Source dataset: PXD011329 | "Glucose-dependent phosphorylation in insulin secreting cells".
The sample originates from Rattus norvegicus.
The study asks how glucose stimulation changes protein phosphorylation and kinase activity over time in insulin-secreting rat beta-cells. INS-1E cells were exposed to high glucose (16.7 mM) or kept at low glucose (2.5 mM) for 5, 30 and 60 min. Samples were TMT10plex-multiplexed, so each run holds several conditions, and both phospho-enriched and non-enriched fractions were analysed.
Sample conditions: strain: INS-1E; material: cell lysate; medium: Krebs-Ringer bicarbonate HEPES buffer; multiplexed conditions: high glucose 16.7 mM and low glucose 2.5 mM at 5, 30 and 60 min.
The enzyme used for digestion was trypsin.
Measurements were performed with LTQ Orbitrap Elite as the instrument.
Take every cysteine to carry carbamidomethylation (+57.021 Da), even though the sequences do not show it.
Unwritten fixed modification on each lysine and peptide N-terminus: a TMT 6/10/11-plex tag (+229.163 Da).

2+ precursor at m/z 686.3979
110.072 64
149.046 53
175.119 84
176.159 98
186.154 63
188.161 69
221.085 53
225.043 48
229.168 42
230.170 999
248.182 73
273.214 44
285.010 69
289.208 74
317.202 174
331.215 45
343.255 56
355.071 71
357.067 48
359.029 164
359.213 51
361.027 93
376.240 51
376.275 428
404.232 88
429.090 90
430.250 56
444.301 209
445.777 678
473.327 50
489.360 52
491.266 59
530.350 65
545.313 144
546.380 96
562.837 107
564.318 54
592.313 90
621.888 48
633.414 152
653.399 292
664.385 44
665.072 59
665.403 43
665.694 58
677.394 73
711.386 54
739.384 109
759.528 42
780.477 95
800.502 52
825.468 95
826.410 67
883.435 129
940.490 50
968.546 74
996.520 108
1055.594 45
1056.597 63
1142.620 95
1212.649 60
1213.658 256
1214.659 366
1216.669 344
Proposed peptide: SSSTFSGIK, firm
Chemical formula: C55[13C]8H104N12[15N]2O19
Calculated mass: 1370.7811 Da
Precursor error: +0.1 ppm
Intensity explained: 39%
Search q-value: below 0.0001
Species: Rattus norvegicus
Measured neutral mass: 1370.781 Da
Residues whose order the peaks leave open: none
Labelled peaks:
- tag ion, 230.170
- y1, 376.275
- b1, 317.202
- y4, 633.414
- b7, 883.435
- b5, 739.384
- b8, 996.520
- y3, 546.380
- y5, 780.477
- b4, 592.313
- b2, 404.232
- a1, 289.208
- p-H2O^2+, 677.394
- b6, 826.410
- b3, 491.266
- a4, 564.318
- a5, 711.386
- y2, 489.360
- a2, 376.240
- y8, 1055.594